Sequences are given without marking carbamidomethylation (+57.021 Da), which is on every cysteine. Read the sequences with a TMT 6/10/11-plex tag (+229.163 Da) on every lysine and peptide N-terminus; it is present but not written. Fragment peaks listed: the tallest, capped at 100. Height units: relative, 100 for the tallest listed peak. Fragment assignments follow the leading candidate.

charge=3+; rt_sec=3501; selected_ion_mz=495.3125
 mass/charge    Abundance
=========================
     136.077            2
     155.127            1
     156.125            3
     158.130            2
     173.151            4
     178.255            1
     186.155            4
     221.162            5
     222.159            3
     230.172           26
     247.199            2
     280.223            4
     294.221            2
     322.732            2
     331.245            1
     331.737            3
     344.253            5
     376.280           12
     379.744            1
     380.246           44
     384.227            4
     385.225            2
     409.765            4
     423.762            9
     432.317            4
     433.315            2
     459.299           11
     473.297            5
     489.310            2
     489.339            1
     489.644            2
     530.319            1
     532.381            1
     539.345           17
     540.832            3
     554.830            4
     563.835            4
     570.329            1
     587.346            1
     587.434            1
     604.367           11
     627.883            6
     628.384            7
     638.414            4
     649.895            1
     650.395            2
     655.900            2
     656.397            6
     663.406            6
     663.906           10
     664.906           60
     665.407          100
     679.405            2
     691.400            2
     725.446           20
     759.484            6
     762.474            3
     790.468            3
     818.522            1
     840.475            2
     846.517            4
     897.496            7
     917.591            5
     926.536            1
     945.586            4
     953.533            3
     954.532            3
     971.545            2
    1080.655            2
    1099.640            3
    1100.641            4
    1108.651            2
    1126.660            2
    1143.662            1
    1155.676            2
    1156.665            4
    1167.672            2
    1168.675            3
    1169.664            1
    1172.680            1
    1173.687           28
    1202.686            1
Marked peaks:
m/z 376.280: y1
m/z 539.345: y2
m/z 638.414: y3
m/z 725.446: y4
m/z 840.475: y5
m/z 897.496: y6
m/z 587.434: b1
m/z 294.221: b1++
m/z 322.732: b2++
m/z 759.484: b3
m/z 380.246: b3++
m/z 846.517: b4
m/z 423.762: b4++
m/z 945.586: b5
m/z 473.297: b5++
m/z 1108.651: b6
m/z 554.830: b6++
m/z 818.522: a4
m/z 917.591: a5
m/z 1080.655: a6
m/z 489.310: precursor-H2O+++
m/z 136.077: Y immonium
m/z 230.172: tag ion
m/z 489.644: precursor-H2O+++ iso1
Call: KGDSVYK [99%]
Mods: only the fixed ones | Mass error: +9.6 ppm | Bond coverage: 6 of 6 | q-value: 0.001 | Source protein: Peptidoglycan-binding LysM (Dhaf_2827, B8FXD2) | Position in protein: 89-95 | Organism: Desulfitobacterium hafniense | Order taken from the database: none

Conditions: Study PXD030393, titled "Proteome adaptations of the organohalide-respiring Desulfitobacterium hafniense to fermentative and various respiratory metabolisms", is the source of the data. Derived from Desulfitobacterium hafniense DCB-2. The digesting enzyme was trypsin. The instrument was Orbitrap Fusion Lumos, and the fragmentation method was HCD.